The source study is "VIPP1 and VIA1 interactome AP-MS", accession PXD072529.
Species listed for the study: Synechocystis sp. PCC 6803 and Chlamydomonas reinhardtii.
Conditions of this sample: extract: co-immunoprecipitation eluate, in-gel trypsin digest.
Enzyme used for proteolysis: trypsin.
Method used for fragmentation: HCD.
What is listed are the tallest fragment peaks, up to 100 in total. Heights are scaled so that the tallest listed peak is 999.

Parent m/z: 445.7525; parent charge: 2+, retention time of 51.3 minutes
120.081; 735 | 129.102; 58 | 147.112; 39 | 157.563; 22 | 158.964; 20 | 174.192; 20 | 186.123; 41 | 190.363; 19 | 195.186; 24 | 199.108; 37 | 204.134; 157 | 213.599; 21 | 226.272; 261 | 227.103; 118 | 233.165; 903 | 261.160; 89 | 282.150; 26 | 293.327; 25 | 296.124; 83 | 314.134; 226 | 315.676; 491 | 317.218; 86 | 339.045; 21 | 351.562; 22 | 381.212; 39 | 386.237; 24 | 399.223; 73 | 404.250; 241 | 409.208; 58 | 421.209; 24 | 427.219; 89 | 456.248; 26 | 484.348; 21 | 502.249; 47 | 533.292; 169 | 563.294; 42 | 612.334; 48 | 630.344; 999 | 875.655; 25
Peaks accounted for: F immonium = 120.081, y1-H2O = 129.102, y1 = 147.112, y2-H2O = 186.123, int. PE-CO = 199.108, y2 = 204.134, int. PE = 227.103, a2 = 233.165, b2 = 261.160, int. PES-H2O = 296.124, int. PES = 314.134, y6²⁺ = 315.676, y3 = 317.218, y4-H2O = 386.237, y4 = 404.250, int. IPES = 427.219, y5 = 533.292, y6-H2O = 612.334, y6 = 630.344
Rank 1: FIPESIGK [almost certain]
Molecular formula: C42H67N9O12; Theoretical neutral mass: 889.4909 Da; Share of listed intensity explained: 85%; Bonds covered: 6 of 7; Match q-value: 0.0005; Protein match: Small ribosomal subunit protein eS1 (CHLREDRAFT_168484, A8HS48); Position in protein: 188-195; Observed mass: 889.490 Da